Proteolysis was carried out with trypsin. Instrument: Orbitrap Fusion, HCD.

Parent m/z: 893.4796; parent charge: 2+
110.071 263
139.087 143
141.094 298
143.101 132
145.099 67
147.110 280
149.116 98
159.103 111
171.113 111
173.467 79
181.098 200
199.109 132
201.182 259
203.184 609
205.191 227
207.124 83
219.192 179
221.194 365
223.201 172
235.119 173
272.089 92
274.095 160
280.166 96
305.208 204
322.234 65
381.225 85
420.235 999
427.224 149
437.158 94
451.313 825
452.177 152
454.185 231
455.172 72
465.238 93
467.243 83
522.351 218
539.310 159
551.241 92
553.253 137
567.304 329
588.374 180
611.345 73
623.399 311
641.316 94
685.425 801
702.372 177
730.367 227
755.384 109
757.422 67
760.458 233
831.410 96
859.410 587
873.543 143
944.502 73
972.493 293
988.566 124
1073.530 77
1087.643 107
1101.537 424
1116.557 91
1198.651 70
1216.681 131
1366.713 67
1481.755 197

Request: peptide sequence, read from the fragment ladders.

At charge 2+, a precursor m/z of 893.4796 gives a neutral mass of 1784.945 Da.

y series, read from the C-terminus, starting from water plus a proton (19.018):
y1 451.313: +432.295 = K(+304.21)
y2 588.374: +137.061 = H
y3 685.425: +97.051 = P
y ion 1366.713: +681.288 = an unassigned stretch
Remaining mass between the last y ion and MH+: 419.24 = D with the terminal +304.21

Take a proton (1.007) as the start and read the b series from the N-terminus:
b1 420.235: +419.228 = D with the terminal +304.21
b2 567.304: +147.069 = F
b3 730.367: +163.063 = Y
b4 859.410: +129.043 = E
b5 972.493: +113.083 = L/I
b6 1101.537: +129.044 = E
What is left from the last b ion to MH+ less water: 666.40 = an unassigned stretch

The matched peptide is [+304.2054]-DFYELEPHK[+304.2054], calculated mass 1784.956 Da. The ladders do not distinguish L from I.

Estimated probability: 99%
Peaks accounted for: b1+ (420.235); y1+ (451.313); y3+ (685.425); b4+ (859.410); b6+ (1101.537); b2+ (567.304); b5+ (972.493); H immonium (110.071); b3+ (730.367); y2+ (588.374); a3+ (702.372); internal PH (235.119); a2+ (539.310); a4+ (831.410); internal PH-CO (207.124); a5+ (944.502); y8+ (1366.713)